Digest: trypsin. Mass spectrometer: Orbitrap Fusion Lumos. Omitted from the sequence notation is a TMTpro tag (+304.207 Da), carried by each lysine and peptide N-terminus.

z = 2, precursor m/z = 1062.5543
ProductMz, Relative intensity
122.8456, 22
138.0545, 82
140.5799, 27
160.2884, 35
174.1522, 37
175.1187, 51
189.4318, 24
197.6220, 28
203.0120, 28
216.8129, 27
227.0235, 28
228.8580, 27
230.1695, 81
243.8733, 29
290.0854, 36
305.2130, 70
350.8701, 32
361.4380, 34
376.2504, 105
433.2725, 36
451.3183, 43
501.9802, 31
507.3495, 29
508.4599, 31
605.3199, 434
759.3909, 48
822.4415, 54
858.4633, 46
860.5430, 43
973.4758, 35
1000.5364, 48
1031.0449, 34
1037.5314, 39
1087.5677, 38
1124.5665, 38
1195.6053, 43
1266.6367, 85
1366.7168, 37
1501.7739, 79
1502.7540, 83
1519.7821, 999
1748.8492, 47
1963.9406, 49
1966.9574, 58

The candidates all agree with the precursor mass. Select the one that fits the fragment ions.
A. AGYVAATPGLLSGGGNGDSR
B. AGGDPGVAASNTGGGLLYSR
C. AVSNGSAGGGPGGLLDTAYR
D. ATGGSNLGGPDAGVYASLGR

Chosen: B (AGGDPGVAASNTGGGLLYSR). Totals of matched b and y ions: 4 for A, 15 for B, 3 for C and 4 for D.

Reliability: 0.99
Assignments: 175.1187 y1 | 305.2130 whole tag | 376.2504 b1 | 433.2725 b2 | 605.3199 b4 | 759.3909 b6 | 822.4415 y8 | 858.4633 b7 | 1000.5364 b9 | 1037.5314 y10 | 1087.5677 b10 | 1124.5665 y11 | 1195.6053 y12 | 1266.6367 y13 | 1501.7739 y16-H2O | 1502.7540 y16-NH3 | 1519.7821 y16 | 1748.8492 y19